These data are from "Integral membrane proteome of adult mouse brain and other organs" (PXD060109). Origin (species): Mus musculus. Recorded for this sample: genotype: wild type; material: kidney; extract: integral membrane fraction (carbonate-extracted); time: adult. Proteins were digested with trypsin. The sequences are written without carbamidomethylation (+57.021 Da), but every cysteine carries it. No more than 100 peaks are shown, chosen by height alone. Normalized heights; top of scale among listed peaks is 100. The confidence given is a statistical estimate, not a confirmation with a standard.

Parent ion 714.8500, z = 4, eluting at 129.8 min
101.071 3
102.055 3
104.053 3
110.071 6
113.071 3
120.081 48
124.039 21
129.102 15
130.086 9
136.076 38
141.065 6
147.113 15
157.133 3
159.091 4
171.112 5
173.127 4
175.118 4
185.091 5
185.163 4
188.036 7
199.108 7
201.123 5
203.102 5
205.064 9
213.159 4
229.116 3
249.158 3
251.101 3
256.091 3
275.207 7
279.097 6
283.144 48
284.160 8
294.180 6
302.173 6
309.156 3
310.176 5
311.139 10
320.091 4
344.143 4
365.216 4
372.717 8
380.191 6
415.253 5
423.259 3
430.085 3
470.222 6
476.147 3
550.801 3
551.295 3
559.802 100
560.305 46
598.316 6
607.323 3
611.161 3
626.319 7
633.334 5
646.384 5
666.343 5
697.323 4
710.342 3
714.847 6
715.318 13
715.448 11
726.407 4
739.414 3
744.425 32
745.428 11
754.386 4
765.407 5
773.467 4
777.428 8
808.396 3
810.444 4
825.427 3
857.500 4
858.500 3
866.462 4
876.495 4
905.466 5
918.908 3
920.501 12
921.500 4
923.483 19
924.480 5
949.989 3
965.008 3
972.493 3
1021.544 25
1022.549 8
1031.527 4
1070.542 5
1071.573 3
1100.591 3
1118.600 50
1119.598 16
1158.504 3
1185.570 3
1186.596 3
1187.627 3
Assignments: 147.11: y1 +K, 275.21: y2 +K, 744.43: y6, 372.72: y6++, 857.50: y7 +I, 949.99: y16++, 754.39: y19+++ +FSQ, 1187.63: y20++ +L, 205.06: b2 +GM[+15.9949], 320.09: b3 +D, 129.10: y1-H2O, 130.09: y1-NH3, 726.41: y6-H2O, 141.07: b2-CH4SO, 256.09: b3-CH4SO, 710.34: parent-H2O++++, 714.85: parent++++, 344.14: int(LDD), 470.22: int(PEKD), 598.32: int(PEKDK), 101.07: Imm-Q, 102.06: Imm-E, 104.05: Imm-M, 110.07: Imm-H, 120.08: Imm-F, 136.08: Imm-Y, 745.43: y6 M+1, 858.50: y7 M+1
Top hit: GM[+15.9949]DYLFSQHDLSFLDDVIPEKDKK
ID confidence: 0.90
Mods: oxidation on M2 | Precursor mass error: +0.7 ppm | Explained intensity: 30% | Backbone bonds with an ion: 9 of 23 | Species: Mus musculus | Observed mass: 2855.371 Da | Residues the ladder does not order: G1-M2, F6-Q8, H9-V17, P19-D22
Probably mixed in: TTVLLADMNDFGTVNEIYK [z=3] - 203.10: b2, 302.17: b3, 310.18: y2, 415.25: b4, 423.26: y3, 666.34: y5, 866.46: y7, 923.48: y8, 1185.57: y10